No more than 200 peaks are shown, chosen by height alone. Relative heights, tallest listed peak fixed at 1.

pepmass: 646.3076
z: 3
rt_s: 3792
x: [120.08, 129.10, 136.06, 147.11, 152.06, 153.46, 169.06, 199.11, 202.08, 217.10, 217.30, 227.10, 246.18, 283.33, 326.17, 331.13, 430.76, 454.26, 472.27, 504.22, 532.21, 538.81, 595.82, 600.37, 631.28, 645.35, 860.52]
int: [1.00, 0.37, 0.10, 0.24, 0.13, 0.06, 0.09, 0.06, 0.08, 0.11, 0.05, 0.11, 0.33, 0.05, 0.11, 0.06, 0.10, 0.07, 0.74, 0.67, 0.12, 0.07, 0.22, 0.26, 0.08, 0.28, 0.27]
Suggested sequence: EGFS[+79.9663]FVNSEFLKPEVK
Match probability: 90%
Chemical formula: C87H130N19O29P | Matched intensity: 70% | Backbone bonds with an ion: 6 of 15 | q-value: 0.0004 | Taxon: Homo sapiens | Neutral mass: 1935.901 Da | Order not fixed by the main ion series: E1-V6, N7-E9, F10-L11, P13-E14
Fragment ions:
120.08  Imm-F
472.27  y4
129.10  y1-18
246.18  y2
860.52  y7
600.37  y5
147.11  y1
595.82  y10(2+)
227.10  int PE
326.17  int PEV
430.76  y7(2+)
169.06  b2-18
202.08  int NS
454.26  y4-18
199.11  int PE-28

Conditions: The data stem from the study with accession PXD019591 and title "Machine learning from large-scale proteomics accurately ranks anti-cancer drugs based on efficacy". The sample comes from Homo sapiens. Conditions of this sample: material: cancer cell line. The protein sample was treated with trypsin for digestion. MS instrument: Q Exactive Plus.